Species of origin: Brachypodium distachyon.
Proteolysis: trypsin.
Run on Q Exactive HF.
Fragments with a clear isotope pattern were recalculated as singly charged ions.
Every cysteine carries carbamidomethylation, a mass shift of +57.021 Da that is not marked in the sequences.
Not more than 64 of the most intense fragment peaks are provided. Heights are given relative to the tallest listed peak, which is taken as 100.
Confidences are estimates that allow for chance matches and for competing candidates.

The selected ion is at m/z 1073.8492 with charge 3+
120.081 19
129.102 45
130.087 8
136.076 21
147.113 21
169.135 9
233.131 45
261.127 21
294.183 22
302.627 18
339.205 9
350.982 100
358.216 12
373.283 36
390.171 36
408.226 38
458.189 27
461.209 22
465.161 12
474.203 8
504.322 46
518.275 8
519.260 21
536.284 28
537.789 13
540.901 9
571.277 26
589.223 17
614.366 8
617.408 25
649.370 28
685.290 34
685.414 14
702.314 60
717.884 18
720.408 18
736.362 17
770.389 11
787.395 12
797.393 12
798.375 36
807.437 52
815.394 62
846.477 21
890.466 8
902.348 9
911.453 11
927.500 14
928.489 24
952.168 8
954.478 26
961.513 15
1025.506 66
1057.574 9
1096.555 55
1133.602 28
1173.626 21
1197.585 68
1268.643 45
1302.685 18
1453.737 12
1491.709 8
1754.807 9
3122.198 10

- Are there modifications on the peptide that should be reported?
  Modified: yes (oxidation on M1 and oxidation on M23).

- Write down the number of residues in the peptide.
  It contains 30 residues.

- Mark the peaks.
  m/z 147.113: y1
m/z 294.183: y2
m/z 408.226: y3
m/z 536.284: y4
m/z 649.370: y5
m/z 720.408: y6
m/z 807.437: y7
m/z 954.478: y8
m/z 1025.506: y9
m/z 1096.555: y10
m/z 1197.585: y11
m/z 1268.643: y12
m/z 1754.807: y17
m/z 261.127: b2
m/z 390.171: b3
m/z 461.209: b4
m/z 927.500: b9
m/z 537.789: b10++
m/z 1173.626: b11
m/z 1302.685: b12
m/z 129.102: y1-H2O
m/z 130.087: y1-NH3
m/z 518.275: y4-H2O
m/z 519.260: y4-NH3
m/z 961.513: y9-CH4SO
m/z 1133.602: y11-CH4SO
m/z 233.131: a2
m/z 339.205: internal-PGIA
m/z 465.161: internal-EYGD
m/z 120.081: F immonium
m/z 136.076: Y immonium

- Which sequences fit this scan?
  - M(ox)IEAKPGIAFVEYGDEGQATAAM(ox)SALQNFK - firm

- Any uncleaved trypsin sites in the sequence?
  Missed sites: 0.